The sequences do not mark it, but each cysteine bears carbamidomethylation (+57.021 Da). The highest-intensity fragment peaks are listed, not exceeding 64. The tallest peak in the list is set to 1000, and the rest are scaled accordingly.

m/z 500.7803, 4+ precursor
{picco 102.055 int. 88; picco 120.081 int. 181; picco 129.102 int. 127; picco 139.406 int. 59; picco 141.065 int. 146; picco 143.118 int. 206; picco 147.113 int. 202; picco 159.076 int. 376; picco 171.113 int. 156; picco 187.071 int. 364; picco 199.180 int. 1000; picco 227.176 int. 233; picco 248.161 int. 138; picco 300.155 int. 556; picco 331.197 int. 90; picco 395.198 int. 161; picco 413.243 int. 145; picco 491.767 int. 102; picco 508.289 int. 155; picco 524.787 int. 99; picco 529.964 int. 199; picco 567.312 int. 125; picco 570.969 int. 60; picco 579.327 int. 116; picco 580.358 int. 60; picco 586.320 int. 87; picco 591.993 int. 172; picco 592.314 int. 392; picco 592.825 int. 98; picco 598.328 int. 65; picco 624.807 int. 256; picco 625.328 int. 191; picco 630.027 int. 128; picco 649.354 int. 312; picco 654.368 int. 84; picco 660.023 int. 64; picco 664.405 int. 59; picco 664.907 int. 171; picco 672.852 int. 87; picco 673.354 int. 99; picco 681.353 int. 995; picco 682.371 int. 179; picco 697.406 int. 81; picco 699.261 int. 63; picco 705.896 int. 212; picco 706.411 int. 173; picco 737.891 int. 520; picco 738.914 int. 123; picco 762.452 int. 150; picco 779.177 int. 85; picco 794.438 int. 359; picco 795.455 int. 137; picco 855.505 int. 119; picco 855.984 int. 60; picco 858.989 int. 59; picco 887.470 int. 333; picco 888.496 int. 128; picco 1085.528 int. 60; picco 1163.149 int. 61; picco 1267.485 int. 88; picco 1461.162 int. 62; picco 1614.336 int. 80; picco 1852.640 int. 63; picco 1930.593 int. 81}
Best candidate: LLGELILDRHNFAIM(ox)TK
Confidence: secure, 99%
Could also be: none
Molecular formula: C90H150N24O25S
Explained intensity: 67%
From protein: Calcium-binding protein 39-like (CAB39L, Q9H9S4)
Taxon: Homo sapiens
Precursor neutral mass: 1999.092 Da
Order not shown by the fragments: G3-E4, D8-F12
Ions assigned:
immonium E: 102.06
immonium F: 120.08
y1-H2O: 129.10
int LG-CO: 143.12
y1: 147.11
int GE-CO: 159.08
int LG: 171.11
int GE: 187.07
a2: 199.18
b2: 227.18
y2: 248.16
int LGE: 300.16
y3-CH4SO: 331.20
y3: 395.20
b4: 413.24
y4: 508.29
y13^3: 529.96
y5: 579.33
y15^3: 591.99
y10^2: 624.81
y11-CH4SO^2: 649.35
y11-NH3^2: 672.85
y11-NH3^2 isotope: 673.35
y11^2: 681.35
y12-CH4SO^2: 705.90
y12^2: 737.89
y13^2: 794.44
y15^2: 887.47

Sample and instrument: This sample is of Homo sapiens origin. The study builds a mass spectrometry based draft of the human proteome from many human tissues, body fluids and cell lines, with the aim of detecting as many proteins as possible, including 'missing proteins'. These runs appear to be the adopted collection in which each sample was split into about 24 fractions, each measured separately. Digestion was done with trypsin. Tandem mass spectra were obtained by HCD.